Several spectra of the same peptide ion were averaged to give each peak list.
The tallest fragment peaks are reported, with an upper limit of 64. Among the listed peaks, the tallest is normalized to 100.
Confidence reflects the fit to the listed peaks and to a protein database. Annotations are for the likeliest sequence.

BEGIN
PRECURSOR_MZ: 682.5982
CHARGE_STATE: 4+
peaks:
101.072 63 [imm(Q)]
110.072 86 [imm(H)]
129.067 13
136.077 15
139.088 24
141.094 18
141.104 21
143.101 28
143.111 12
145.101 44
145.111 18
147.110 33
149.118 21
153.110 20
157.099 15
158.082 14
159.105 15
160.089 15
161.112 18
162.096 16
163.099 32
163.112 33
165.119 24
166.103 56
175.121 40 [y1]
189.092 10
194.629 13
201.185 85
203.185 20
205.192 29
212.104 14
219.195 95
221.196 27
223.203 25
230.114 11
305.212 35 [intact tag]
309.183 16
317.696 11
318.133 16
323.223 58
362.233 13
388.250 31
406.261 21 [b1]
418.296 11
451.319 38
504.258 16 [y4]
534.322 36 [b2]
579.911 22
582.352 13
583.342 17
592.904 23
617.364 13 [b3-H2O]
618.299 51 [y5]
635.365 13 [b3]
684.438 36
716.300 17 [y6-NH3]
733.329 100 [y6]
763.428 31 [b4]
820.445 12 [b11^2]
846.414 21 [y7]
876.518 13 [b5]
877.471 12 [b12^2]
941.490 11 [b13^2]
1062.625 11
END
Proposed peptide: [iTRAQ8plex]-TQTQLQQQHLENQIN[Deamidated]NNSQR
Estimated probability: 90%
Other candidates: [iTRAQ8plex]-TQTQLQQQHLENQINN[Deamidated]NSQR - 5%
Too few site-determining ions to place the modification firmly.
Mods: an iTRAQ 8-plex tag on the N-terminus and deamidation on N15
Chemical formula: C104[13C]7H183N38[15N]O41
Calculated monoisotopic mass: 2726.3639 Da
Cleavages seen: 12 of 19
Protein: Uncharacterized protein YhhA (yhhA, P0ADX7)
Location: 60-79
Species: Escherichia coli

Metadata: The sample under study is from Escherichia coli. Ions fragmented via HCD.